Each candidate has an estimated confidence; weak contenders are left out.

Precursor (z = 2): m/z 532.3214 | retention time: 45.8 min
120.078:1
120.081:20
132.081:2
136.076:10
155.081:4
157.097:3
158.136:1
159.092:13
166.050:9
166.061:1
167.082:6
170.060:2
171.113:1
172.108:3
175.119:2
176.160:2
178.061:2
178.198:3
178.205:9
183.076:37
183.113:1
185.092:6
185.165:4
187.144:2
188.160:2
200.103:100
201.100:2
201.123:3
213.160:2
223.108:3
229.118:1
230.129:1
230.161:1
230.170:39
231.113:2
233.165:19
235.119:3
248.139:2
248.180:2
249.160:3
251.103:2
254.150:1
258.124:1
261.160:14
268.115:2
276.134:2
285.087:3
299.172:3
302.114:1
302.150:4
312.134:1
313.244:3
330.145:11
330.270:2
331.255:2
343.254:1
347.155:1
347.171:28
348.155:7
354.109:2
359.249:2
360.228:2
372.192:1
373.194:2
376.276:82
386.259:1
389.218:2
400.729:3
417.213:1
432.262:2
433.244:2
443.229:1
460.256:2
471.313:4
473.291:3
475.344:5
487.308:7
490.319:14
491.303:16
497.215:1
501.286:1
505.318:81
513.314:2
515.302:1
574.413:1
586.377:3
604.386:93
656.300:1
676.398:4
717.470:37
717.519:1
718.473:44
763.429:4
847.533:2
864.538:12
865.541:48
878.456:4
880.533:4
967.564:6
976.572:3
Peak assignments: y1 = 376.276; y2 = 505.318; y3 = 604.386; y4 = 717.470; y5 = 864.538; b2 = 200.103; b3 = 347.171; b4 = 460.256; y1-NH3 = 359.249; y2-H2O = 487.308; y3-H2O = 586.377; b2-NH3 = 183.076; b3-NH3 = 330.145; b4-NH3 = 443.229; a2 = 172.108; a4 = 432.262; int LV-CO = 185.165; int VE-CO = 201.123; int LV = 213.160; int VE = 229.118; int FL-CO = 233.165; int QF-CO = 248.139; int FL = 261.160; int QF = 276.134; int FLV = 360.228; int QFL = 389.218; imm. F = 120.081; whole tag = 230.170
First choice: AQFLVEK[TMT6plex] (0.95)
Molecular formula: C47[13C]4H83N10[15N]O13 | Calculated mass: 1062.6276 Da | Precursor mass error: +0.6 ppm | From protein: Prohibitin-2 (Phb2, O35129) | Protein's organism: Mus musculus | Measured neutral mass: 1062.628 Da

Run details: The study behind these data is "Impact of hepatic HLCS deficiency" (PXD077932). Species of origin: Mus musculus. The sample: run type: fraction series; material: liver; genotype: Hlcs floxed; time: 24 h fasted; tmt mix: eGFP-injected control and iCre-injected Hlcs liver knockout; fraction: 14. Proteins were digested with trypsin. Peptides were fragmented with HCD and the spectra were recorded on Orbitrap Fusion Lumos.